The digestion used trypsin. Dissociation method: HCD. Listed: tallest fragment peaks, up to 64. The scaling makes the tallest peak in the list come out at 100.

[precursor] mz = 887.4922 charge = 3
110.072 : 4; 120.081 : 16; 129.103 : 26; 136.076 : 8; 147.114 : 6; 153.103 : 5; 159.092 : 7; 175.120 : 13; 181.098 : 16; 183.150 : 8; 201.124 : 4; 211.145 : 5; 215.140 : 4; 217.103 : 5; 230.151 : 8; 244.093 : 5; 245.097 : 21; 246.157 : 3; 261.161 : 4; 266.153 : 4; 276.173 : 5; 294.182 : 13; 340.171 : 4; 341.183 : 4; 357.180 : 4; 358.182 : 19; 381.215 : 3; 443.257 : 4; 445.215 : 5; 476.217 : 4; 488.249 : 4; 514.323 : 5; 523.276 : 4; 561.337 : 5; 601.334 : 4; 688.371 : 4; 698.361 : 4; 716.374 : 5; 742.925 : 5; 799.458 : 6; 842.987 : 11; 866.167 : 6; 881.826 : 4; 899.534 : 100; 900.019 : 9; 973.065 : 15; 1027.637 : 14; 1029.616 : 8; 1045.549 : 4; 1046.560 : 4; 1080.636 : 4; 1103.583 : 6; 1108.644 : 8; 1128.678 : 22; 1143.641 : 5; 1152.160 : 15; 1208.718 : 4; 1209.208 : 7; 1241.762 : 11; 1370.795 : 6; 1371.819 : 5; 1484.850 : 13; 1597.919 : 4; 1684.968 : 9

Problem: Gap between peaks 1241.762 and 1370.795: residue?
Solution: The observed gap, 129.033, agrees with the residue mass of glutamate (E), 129.043.

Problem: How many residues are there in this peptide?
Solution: 24 amino acid residues.

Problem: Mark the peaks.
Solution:
175.120  y(1) +R
246.157  y(2) +A
561.337  y(5) +TTI
899.534  y(8) +PQL
1027.637  y(9) +K
514.323  y(9)(2+)
1128.678  y(10) +T
1241.762  y(11) +L
1370.795  y(12) +E
1484.850  y(13) +N
742.925  y(13)(2+)
1597.919  y(14) +L
1684.968  y(15) +S
842.987  y(15)(2+)
973.065  y(17)(2+) +FL
1029.616  y(18)(2+) +L
1108.644  y(20)(2+) +GT
1152.160  y(21)(2+) +S
245.097  b(2) +M[Oxidation]P
358.182  b(3) +L
445.215  b(4) +S
716.374  b(7) +GTL
1143.641  y(21)-17(2+)
181.098  b(2)-64
294.182  b(3)-64
340.171  b(3)-18
381.215  b(4)-64
698.361  b(7)-18
1045.549  b(10)-18
217.103  a(2)
688.371  a(7)
866.167  precursor-64(3+)
881.826  precursor-17(3+)
183.150  internal PL-28
201.124  internal LS
211.145  internal PL
215.140  internal TL
230.151  internal TK
244.093  internal NE
261.161  internal LF
357.180  internal LNE
120.081  Imm-F
1046.560  b(10)-18 isotope

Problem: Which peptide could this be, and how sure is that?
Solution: M[Oxidation]PLSGTLFLSLNELTKPQLTTIAR
Posterior probability: 99%

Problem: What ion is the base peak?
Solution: The peak at m/z 899.534 is y(8): the last 8 residues (PQLTTIAR), charge 1+.

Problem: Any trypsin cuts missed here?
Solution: No missed sites.